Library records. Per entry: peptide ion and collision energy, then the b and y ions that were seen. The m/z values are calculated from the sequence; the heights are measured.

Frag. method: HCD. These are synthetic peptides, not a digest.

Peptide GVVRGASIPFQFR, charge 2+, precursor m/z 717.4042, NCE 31
157.097 10 b2
175.119 100 y1
322.187 8 y2
412.267 30 b4
589.825 13 y10(2+)
627.357 10 b7
694.367 79 y5
740.441 62 b8
807.451 24 y6
894.483 15 y7
984.562 20 b10
1022.542 55 y9
1112.621 21 b11
1259.690 25 b12

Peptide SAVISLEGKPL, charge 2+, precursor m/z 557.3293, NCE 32
132.102 35 y1
159.076 44 b2
229.155 68 y2
258.145 100 b3
371.229 10 b4
414.271 14 y4
443.256 11 b9(2+)
458.261 7 b5
543.314 15 y5
656.398 15 y6
743.430 73 y7
856.514 37 y8
955.582 8 y9
982.557 14 b10

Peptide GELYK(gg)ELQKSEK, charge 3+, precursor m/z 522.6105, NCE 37
147.113 66 y1
187.071 86 b2
276.155 24 y2
300.155 16 b3
363.187 46 y3
491.282 47 y4
552.306 53 y8(2+)
602.322 26 b9(2+)
619.341 30 y5
633.838 56 y9(2+)
690.380 10 y10(2+)
732.425 40 y6
861.468 100 y7
1103.605 26 y8
1266.669 8 y9

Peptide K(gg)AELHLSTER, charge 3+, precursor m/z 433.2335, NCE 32
175.119 16 y1
303.166 1 y5(2+)
304.162 3 y2
314.182 2 b2
347.188 4 b5(2+)
371.696 39 y6(2+)
405.209 15 y3
428.238 21 y7(2+)
443.225 3 b3
492.241 100 y4
492.759 20 y8(2+)
528.278 66 y9(2+)
556.309 5 b4
562.291 4 b9(2+)
605.325 84 y5
693.368 3 b5
742.384 26 y6
855.468 10 y7
984.511 6 y8
1055.548 5 y9

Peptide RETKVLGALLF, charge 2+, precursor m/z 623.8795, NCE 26
166.086 5 y1
279.170 14 y2
428.256 16 b8(2+)
484.798 100 b9(2+)
515.294 5 b4
541.340 89 b10(2+)
614.362 11 b5
727.446 11 b6
855.505 7 b8
968.589 14 b9

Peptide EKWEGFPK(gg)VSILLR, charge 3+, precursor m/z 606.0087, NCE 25
175.119 3 y1
288.203 3 y2
401.287 9 y3
444.224 4 b3
471.808 1 y7(2+)
514.371 9 y4
520.335 100 y8(2+)
558.777 7 b8(2+)
573.267 6 b4
593.869 4 y9(2+)
601.403 49 y5
608.311 7 b9(2+)
622.380 7 y10(2+)
630.288 3 b5
651.828 2 b10(2+)
686.901 2 y11(2+)
700.472 28 y6
708.370 1 b11(2+)
764.912 1 b12(2+)
777.357 21 b6
779.941 14 y12(2+)
874.409 1 b7
942.609 5 y7
1039.662 6 y8
1116.547 2 b8

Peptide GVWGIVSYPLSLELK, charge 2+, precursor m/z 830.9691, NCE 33
147.113 11 y1
157.097 4 b2
260.197 15 y2
343.176 15 b3
389.239 14 y3
400.198 92 b4
502.324 12 y4
513.282 25 b5
589.356 24 y5
612.350 8 b6
699.382 2 b7
702.440 3 y6
799.492 100 y7
962.556 36 y8
1049.588 66 y9
1148.656 69 y10
1261.740 11 y11
1318.762 22 y12